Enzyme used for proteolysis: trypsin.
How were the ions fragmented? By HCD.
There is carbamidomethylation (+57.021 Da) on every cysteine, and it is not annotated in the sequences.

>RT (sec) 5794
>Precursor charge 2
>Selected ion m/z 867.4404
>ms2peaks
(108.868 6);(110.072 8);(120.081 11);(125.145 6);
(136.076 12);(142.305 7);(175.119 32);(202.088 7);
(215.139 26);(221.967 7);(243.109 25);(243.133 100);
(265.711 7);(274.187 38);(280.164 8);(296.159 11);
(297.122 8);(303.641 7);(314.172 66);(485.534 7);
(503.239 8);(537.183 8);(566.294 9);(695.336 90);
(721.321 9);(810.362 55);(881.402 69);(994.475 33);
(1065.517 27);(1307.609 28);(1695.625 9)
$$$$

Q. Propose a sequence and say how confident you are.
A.
* IEAINQAIAN[+0.9840]EYEVR (confident, 99%)

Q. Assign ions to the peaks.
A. 136.08 [imm(Y)], 175.12 [y1], 215.14 [a2], 243.11 [int. NQ], 243.13 [b2], 274.19 [y2], 296.16 [b3-H2O], 314.17 [b3], 537.18 [int. N[+0.9840]EYE], 566.29 [y4], 695.34 [y5], 810.36 [y6], 881.40 [y7], 994.48 [y8], 1065.52 [y9], 1307.61 [y11]

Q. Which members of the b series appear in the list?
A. b2 and b3.

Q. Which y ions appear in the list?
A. y1, y2, y4, y5, y6, y7, y8, y9 and y11.

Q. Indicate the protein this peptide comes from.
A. Protein FAM98A (FAM98A, Q8NCA5), residues 204 to 218.